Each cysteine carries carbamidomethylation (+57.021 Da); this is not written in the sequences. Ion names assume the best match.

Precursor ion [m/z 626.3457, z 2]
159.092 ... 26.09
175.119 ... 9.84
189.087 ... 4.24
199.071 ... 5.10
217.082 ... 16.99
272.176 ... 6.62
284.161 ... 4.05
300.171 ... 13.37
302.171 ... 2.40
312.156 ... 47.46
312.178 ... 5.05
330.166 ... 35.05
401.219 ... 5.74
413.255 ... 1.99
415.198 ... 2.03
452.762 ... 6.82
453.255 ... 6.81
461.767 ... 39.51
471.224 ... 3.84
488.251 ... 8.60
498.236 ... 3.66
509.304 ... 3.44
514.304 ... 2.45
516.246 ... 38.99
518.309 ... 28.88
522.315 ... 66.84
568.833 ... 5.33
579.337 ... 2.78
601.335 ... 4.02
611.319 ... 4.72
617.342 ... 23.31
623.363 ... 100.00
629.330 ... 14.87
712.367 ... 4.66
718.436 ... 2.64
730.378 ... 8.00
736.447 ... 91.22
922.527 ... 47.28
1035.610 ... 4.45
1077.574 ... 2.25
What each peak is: 175.119 y1, 312.178 y2, 522.315 y4, 623.363 y5, 736.447 y6, 922.527 y7, 461.767 y7^2, 1035.610 y8, 518.309 y8^2, 568.833 y9^2, 217.082 b2, 330.166 b3, 516.246 b4, 629.330 b5, 730.378 b6, 1077.574 b9, 718.436 y6-H2O, 452.762 y7-H2O^2, 453.255 y7-NH3^2, 509.304 y8-H2O^2, 199.071 b2-H2O, 312.156 b3-H2O, 498.236 b4-H2O, 611.319 b5-H2O, 712.367 b6-H2O, 189.087 a2, 302.171 a3, 488.251 a4, 601.335 a5, 617.342 precursor-H2O^2, 272.176 internal-LW-CO, 300.171 internal-LW, 401.219 internal-TLW, 413.255 internal-LWL, 514.304 internal-TLWL, 159.092 immonium W
Putative peptide: DTLWLTPLHR (99%)
Chemical formula: C58H90N16O15; Order not fixed by the main ion series: P7-L8

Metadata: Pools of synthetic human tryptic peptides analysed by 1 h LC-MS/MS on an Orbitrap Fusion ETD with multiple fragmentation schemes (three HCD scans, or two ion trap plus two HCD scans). Conditions of this sample: run type: standard. Fragmentation by HCD. The peptides are synthetic standards.